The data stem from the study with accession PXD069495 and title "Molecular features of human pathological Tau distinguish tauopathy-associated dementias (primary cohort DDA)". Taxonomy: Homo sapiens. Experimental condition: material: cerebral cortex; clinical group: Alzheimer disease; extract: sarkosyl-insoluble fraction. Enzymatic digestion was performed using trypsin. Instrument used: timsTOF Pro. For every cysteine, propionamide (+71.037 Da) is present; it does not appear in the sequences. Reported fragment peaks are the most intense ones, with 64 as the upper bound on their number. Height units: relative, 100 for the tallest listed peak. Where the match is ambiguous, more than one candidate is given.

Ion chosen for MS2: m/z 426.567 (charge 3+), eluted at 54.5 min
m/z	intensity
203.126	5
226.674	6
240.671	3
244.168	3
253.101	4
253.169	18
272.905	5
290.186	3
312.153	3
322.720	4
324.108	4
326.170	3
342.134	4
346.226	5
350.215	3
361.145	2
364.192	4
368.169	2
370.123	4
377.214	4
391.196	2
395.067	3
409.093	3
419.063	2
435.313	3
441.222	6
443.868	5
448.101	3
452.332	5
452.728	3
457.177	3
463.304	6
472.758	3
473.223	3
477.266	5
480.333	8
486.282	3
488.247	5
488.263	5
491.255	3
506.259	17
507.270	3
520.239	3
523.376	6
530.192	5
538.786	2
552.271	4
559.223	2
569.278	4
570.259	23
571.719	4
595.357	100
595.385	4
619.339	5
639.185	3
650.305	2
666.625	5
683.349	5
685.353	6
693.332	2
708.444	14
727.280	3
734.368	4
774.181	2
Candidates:
* LRPLDIEFM(ox)K, probability 25%
* LRPLDLEFM(ox)K, probability 25%
The I/L forms fit the peaks equally well.
Neutral mass: 1276.679 Da
Fragment assignments (best match): 441.222: y3, 570.259: y4, 683.349: y5, 480.333: b4, 240.671: b4(2+), 595.357: b5, 708.444: b6, 253.169: b2-NH3, 350.215: b3-NH3, 463.304: b4-NH3